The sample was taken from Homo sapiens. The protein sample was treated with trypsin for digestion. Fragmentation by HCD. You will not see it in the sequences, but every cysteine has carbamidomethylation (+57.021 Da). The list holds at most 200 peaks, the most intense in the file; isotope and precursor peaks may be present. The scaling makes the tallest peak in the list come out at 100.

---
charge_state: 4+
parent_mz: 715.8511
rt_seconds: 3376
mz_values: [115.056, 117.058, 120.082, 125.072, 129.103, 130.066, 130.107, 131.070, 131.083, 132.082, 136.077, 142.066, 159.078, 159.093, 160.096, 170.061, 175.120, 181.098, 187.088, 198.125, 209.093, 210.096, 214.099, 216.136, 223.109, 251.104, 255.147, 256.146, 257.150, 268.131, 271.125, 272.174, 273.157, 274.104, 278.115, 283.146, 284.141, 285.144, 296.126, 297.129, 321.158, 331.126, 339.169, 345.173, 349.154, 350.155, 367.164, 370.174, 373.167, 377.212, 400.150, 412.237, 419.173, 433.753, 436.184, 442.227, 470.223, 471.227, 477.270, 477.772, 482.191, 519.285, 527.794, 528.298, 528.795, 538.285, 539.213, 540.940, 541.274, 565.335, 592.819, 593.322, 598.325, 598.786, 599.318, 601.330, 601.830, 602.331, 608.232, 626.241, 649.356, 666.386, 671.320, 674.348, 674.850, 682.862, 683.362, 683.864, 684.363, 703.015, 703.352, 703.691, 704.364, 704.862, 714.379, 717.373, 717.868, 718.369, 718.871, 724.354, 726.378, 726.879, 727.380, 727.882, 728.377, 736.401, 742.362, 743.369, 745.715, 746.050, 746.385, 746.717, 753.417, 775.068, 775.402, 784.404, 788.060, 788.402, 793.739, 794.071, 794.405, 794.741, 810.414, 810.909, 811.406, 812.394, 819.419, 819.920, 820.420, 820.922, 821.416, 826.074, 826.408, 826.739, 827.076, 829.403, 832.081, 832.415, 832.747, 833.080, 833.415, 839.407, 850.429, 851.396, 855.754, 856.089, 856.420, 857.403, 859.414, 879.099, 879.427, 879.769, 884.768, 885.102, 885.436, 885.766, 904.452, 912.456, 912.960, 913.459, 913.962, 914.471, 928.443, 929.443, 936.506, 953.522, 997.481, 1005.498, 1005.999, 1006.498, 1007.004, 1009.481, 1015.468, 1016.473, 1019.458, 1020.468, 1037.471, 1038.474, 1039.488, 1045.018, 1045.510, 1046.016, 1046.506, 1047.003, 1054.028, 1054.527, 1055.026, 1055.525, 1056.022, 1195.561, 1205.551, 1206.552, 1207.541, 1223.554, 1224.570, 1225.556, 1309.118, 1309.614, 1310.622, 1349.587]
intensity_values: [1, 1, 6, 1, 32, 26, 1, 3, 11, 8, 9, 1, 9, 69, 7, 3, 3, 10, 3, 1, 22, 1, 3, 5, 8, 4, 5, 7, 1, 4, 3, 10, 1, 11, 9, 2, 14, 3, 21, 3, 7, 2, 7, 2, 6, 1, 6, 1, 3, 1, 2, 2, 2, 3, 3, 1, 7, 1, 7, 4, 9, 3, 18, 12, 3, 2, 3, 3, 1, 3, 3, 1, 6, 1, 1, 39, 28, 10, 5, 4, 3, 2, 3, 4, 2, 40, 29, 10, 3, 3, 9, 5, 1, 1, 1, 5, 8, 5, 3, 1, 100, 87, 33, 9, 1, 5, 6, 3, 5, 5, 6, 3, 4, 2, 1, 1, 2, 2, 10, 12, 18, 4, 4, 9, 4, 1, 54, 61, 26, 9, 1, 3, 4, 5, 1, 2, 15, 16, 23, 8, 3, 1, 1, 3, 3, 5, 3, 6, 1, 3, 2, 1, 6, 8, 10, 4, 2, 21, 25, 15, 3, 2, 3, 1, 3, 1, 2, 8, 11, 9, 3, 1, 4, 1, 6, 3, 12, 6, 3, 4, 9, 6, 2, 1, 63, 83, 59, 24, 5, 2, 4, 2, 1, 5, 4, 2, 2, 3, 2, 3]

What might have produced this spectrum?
{"(pyro)-QPSADGSKPWWWSYFTSLSTHRPR": "99%"}

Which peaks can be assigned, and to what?
726.378,y12^2
726.879,y12^2 13C
1054.527,y16^2 13C
159.093,immonium W
1054.028,y16^2
819.920,y13^2 13C
1055.026,y16^2 13C2
819.419,y13^2
682.862,y11^2
601.330,y10^2
727.380,y12^2 13C2
683.362,y11^2 13C
601.830,y10^2 13C
820.420,y13^2 13C2
912.960,y14^2 13C
1055.525,y16^2 13C3
832.747,y20^3 13C2
209.093,b2
296.126,b3
912.456,y14^2
527.794,y9^2
794.405,y19^3 13C2
832.415,y20^3 13C
832.081,y20^3
913.459,y14^2 13C2
284.141,int PW
528.298,y9^2 13C
794.071,y19^3 13C
1037.471,b10
131.083,int SA-CO
274.104,int SAD
1005.999,y15^2 13C
683.864,y11^2 13C2
885.436,y22^3 13C2
181.098,a2
793.739,y19^3
602.331,y10^2 13C2
272.174,y2
482.191,b5
1006.498,y15^2 13C2
278.115,b3-H2O
136.077,immonium Y
159.078,int SA
820.922,y13^2 13C3
810.909,y13-NH3^2
727.882,y12^2 13C3
1045.510,y16-NH3^2
717.868,y12-NH3^2
223.109,int SY-CO
1005.498,y15^2
833.080,y20^3 13C3
885.102,y22^3 13C
477.270,y8^2
256.146,int PW-CO
160.096,immonium W 13C
470.223,int PWW
339.169,a4
746.385,y17^3 13C2
367.164,b4
1019.458,b10-H2O
1038.474,b10 13C
349.154,b4-H2O
1046.016,y16-NH3^2 13C
884.768,y22^3
120.082,immonium F
745.715,y17^3
216.136,int SK
746.050,y17^3 13C
1223.554,b11
856.089,y21^3 13C
718.369,y12-NH3^2 13C
255.147,y2-NH3
608.232,b7-H2O
885.766,y22^3 13C3
810.414,y13-H2O^2
626.241,b7
794.741,y19^3 13C3
268.131,a3
1045.018,y16-H2O^2
811.406,y13-NH3^2 13C
1205.551,b11-H2O
674.348,y11-NH3^2
477.772,y8^2 13C
251.104,int SY
753.417,y6
592.819,y10-NH3^2
1020.468,b10-H2O 13C
1007.004,y15^2 13C3
936.506,y8-NH3
519.285,y9-NH3^2
539.213,b6
703.015,y16^3
373.167,int WW
718.871,y12-NH3^2 13C2
433.753,y7^2
297.129,b3 13C
684.363,y11^2 13C3
851.396,b9
285.144,int PW 13C
855.754,y21^3
913.962,y14^2 13C3
175.120,y1
856.420,y21^3 13C2
746.717,y17^3 13C3
649.356,y5-NH3
565.335,y4
412.237,int KPW
345.173,int WW-CO
1195.561,a11
331.126,int SADG
1206.552,b11-H2O 13C
666.386,y5
674.850,y11-NH3^2 13C
210.096,b2 13C
198.125,int SK-H2O
1009.481,a10
593.322,y10-NH3^2 13C
350.155,b4-H2O 13C
257.150,int PW-CO 13C
471.227,int PWW 13C
377.212,y6^2
273.157,int GSK

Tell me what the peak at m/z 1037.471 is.
m/z 1037.471 corresponds to b10, i.e. the first 10 residues (QPSADGSKPW), charge 1+.